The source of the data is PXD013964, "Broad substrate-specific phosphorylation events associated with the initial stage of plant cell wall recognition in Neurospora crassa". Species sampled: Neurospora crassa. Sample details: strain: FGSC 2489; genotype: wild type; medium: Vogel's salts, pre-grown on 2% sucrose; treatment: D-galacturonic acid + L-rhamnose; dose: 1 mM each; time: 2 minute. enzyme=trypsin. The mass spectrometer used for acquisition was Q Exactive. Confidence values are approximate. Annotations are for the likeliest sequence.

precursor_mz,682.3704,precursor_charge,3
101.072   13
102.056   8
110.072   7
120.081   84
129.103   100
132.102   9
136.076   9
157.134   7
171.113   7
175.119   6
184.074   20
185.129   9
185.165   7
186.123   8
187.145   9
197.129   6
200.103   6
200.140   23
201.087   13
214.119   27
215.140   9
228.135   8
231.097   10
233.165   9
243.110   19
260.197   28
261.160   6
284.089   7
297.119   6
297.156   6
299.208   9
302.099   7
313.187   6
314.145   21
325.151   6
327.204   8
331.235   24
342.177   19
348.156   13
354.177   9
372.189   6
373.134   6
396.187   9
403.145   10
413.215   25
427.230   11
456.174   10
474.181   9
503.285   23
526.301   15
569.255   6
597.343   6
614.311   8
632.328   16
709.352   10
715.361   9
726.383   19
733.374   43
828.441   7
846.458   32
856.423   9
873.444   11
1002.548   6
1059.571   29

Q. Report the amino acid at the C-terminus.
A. The residue is leucine or isoleucine (L/I).

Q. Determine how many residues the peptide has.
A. Length: 20 residues.

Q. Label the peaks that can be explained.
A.
y1 +L 132.10
y2 +K 260.20
y3 +A 331.24
y5 +GD 503.29
y6 +E 632.33
y7 +T 733.37
y8 +L 846.46
y10 +GV 1002.55
y11 +G 1059.57
b2 +VN 214.12
b3 +Q 342.18
b4 +A 413.22
b5 +I 526.30
b7 +AE 726.38
b8 +F 873.44
y6-H2O 614.31
y7-H2O 715.36
y8-H2O 828.44
b3-NH3 325.15
b4-NH3 396.19
b7-NH3 709.35
b8-NH3 856.42
a2 186.12
internal-AI-CO 157.13
internal-LG 171.11
internal-AI 185.13
internal-LT-CO 187.15
internal-LT-H2O 197.13
internal-QA 200.10
internal-AK 200.14
internal-AE 201.09
internal-LT 215.14
internal-LGG 228.14
internal-TE 231.10
internal-FL-CO 233.17
internal-NQ 243.11
internal-FL 261.16
internal-EGD-H2O 284.09
internal-EGD 302.10
internal-QAI 313.19
internal-NQA 314.15
internal-LGGV 327.20
internal-AEF 348.16
internal-GDAK 372.19
internal-EGDA 373.13
internal-TEGD 403.15
internal-NQAI 427.23
imm(Q) 101.07
imm(E) 102.06
imm(F) 120.08

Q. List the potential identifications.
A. VNQAIAEFLGGVLTEGDAKL
ID confidence: firm, 99%

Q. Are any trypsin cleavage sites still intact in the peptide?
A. Count: 1. Location: after K19.